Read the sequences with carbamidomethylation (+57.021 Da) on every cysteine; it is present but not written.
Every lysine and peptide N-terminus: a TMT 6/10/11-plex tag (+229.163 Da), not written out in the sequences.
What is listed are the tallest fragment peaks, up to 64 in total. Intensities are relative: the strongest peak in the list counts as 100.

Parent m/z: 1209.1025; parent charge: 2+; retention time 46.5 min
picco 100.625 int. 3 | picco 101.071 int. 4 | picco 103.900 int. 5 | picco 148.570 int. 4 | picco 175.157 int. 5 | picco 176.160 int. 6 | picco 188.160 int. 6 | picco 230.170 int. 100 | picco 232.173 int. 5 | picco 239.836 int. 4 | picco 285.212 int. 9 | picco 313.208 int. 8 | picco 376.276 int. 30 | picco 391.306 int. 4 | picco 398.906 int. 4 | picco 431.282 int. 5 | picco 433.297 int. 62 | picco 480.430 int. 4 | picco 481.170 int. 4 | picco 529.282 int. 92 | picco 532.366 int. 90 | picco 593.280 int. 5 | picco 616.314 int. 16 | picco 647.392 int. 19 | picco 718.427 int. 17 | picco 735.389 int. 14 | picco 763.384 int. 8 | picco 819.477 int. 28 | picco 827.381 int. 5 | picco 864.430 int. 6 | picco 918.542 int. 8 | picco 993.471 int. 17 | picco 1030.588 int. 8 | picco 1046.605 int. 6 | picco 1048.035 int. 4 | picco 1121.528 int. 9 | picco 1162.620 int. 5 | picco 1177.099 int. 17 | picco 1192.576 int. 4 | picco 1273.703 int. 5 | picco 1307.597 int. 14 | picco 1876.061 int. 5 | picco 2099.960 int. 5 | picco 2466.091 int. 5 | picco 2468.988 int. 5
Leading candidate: M(+15.99)TDSFTEQADQVTADVGK (almost certain)
Modifications: oxidation on M1
Formula: C96[13C]8H167N23[15N]2O38S
Theoretical neutral mass: 2416.1834 Da
Explained intensity: 81%
Backbone bonds with an ion: 10 of 17
From protein: Dihydropteridine reductase (Qdpr, Q8BVI4)
Taxon: Mus musculus
Observed mass: 2416.190 Da
Order taken from the database: M1-D3, S4-F5, T6-D10
Marked peaks: 230.170 -> intact tag | 529.282 -> b3-CH4SO | 532.366 -> y3 | 433.297 -> y2 | 376.276 -> y1 | 819.477 -> y6 | 647.392 -> y4 | 993.471 -> b7-CH4SO | 718.427 -> y5 | 1177.099 -> p-CH4SO 2+ | 616.314 -> b4-CH4SO | 1307.597 -> b10-CH4SO | 1121.528 -> b8-CH4SO | 763.384 -> b5-CH4SO | 918.542 -> y7 | 1046.605 -> y8 | 864.430 -> b6-CH4SO | 593.280 -> b3 | 827.381 -> b5 | 1192.576 -> b9-CH4SO | 101.071 -> immonium Q

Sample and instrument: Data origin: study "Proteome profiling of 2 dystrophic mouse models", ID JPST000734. Species of origin: Mus musculus. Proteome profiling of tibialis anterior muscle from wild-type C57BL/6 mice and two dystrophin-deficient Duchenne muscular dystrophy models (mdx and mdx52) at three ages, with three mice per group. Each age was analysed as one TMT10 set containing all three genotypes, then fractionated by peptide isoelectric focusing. Sample details: strain: C57BL/6 background; material: tibialis anterior muscle; health: mixed: healthy and Duchenne muscular dystrophy models; time: 80 weeks of age; multiplexed genotypes: wild type, mdx, mdx52 (3 mice each); fraction: IEF fraction 07. Protease for the digest: trypsin. Run on Q Exactive, fragmented with HCD.